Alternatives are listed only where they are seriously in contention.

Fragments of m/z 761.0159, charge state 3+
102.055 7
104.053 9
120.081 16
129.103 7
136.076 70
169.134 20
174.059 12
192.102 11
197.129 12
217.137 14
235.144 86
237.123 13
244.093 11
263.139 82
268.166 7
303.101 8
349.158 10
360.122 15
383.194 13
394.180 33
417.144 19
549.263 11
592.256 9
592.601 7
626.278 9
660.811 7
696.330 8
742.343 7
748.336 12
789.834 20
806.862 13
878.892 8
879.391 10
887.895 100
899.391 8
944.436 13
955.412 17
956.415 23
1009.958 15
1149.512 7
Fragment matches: 748.336 [y6] | 1149.512 [y9 +QC[+57.0215]I] | 789.834 [y13++] | 887.895 [y15++ +PV] | 944.436 [y16++ +L] | 1009.958 [y17++ +M] | 263.139 [b2 +YV] | 394.180 [b3 +M] | 878.892 [y15-H2O++] | 235.144 [a2] | 169.134 [PV-CO internal] | 197.129 [PV internal] | 244.093 [DQ internal] | 268.166 [PVA internal] | 383.194 [PVAD internal] | 626.278 [PVADQD internal] | 102.055 [imm E] | 104.053 [imm M] | 136.076 [imm Y] | 879.391 [y15-H2O++ isotope]
Hits:
1. YVMLPVADQDQC[+57.0215]IRHYEGS	90%
Calculated monoisotopic mass: 2280.0303 Da
Share of listed intensity explained: 70%
Protein: Haptoglobin (HP, P00738)
Taxon: Homo sapiens

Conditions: Sample origin: Homo sapiens. Fragmentation type: HCD.